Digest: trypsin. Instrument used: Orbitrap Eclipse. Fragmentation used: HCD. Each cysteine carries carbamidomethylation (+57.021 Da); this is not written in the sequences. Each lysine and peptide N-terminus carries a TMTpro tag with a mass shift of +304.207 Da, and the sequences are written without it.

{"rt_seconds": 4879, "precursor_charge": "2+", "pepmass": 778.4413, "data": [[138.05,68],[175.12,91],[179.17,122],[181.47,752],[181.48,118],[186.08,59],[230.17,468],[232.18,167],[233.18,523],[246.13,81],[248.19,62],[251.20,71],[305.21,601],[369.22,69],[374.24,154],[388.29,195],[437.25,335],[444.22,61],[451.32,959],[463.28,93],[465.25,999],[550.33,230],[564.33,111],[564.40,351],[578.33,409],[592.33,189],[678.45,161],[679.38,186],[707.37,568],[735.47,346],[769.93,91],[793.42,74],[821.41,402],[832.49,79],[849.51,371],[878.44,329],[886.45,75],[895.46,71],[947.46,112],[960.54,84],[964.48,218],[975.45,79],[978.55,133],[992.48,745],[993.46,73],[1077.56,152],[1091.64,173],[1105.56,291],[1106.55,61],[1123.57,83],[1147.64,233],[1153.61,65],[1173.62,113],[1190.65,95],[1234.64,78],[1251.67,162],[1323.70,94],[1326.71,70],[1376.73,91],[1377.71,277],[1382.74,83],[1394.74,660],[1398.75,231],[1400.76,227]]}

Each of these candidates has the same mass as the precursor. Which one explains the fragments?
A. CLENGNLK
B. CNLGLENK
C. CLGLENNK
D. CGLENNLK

CLENGNLK, listed as A. The counts of b and y ions that match are 14 for A, 4 for B, 6 for C and 8 for D.

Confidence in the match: almost certain
Assignments:
305.21	whole tag
437.25	a1
451.32	y1
465.25	b1
550.33	a2
564.40	y2
578.33	b2
678.45	y3
679.38	a3
707.37	b3
735.47	y4
769.93	precursor-NH3++
793.42	a4
821.41	b4
832.49	y5-NH3
849.51	y5
878.44	b5
960.54	y6-H2O
964.48	a6
975.45	b6-NH3
978.55	y6
992.48	b6
1077.56	a7
1091.64	y7
1105.56	b7